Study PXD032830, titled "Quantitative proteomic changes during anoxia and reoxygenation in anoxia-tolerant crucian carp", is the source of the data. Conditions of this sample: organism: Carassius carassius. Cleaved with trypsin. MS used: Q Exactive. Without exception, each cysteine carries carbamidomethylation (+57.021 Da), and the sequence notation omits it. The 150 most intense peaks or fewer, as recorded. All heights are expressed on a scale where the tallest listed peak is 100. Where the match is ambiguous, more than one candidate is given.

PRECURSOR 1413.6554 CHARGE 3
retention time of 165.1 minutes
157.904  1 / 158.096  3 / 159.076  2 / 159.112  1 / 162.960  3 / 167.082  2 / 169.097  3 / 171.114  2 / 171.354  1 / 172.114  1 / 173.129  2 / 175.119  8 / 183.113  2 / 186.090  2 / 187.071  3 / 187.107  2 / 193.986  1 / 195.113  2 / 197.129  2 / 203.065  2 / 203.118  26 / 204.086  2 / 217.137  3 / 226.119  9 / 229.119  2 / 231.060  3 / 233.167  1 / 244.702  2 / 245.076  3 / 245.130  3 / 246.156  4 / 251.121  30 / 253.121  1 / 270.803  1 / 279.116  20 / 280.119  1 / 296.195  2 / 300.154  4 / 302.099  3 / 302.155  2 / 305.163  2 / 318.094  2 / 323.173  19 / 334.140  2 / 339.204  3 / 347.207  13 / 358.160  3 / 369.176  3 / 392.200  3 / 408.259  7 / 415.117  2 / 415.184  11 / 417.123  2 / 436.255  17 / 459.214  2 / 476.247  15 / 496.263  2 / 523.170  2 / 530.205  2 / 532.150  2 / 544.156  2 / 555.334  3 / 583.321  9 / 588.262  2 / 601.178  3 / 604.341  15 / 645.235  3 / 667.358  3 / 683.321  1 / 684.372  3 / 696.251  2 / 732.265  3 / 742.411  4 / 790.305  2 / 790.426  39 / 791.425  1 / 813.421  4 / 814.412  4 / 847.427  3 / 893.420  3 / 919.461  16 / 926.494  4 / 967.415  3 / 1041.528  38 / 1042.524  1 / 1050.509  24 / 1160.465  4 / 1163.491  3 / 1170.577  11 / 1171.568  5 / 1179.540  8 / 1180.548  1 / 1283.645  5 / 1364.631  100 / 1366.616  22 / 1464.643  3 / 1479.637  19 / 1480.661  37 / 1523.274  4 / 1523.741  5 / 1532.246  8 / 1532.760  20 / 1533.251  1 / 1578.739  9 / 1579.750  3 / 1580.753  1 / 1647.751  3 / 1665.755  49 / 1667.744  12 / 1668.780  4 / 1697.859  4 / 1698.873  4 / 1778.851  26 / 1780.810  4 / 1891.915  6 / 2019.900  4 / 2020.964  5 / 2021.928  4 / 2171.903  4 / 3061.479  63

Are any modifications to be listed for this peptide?
Nope.

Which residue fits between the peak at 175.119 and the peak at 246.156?
Observed difference: 71.037. Matching residue: alanine (A). Residue mass: 71.037.

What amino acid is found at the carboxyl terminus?
Arginine, R.

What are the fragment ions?
175.119	y1 +R
246.156	y2 +A
347.207	y3 +T
476.247	y4 +E
604.341	y5 +K
790.426	y6 +W
919.461	y7 +E
1050.509	y8 +M
1179.540	y9 +E
1364.631	y11 +GQ
1479.637	y12 +D
1578.739	y13 +V
1665.755	y14 +S
1778.851	y15 +L
1891.915	y16 +L
2020.964	y17 +E
3061.479	y26
279.116	b2 +FM
392.200	b3 +L
459.214	y4-NH3
1647.751	y14-H2O
790.305	b7-H2O
1160.465	b11-H2O
251.121	a2
159.076	GE-CO internal
159.112	SV-CO internal
169.097	PA internal
171.114	LG internal
187.071	GE internal
187.107	SV internal
195.113	PP internal
203.065	DS internal
217.137	ML-CO internal
226.119	PQ internal
229.119	LD internal
231.060	DD internal
245.076	ED internal
245.130	ML internal
300.154	LGE internal
302.099	GED internal
302.155	MLG internal
318.094	DDS internal
323.173	PPQ internal
339.204	PQL internal
358.160	ELD internal
415.184	LGED internal
417.123	GEDD internal
436.255	PPQL internal
583.321	PPQLF internal
684.372	PPQLFT internal
280.119	b2 13C
791.425	y6 13C
1180.548	y9 13C
1579.750	y13 13C
1580.753	y13 13C2

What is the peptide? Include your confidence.
FMLGEDDDSPAPPQLFTELDELLSVDGQEMEWKETAR (almost certain, 99%)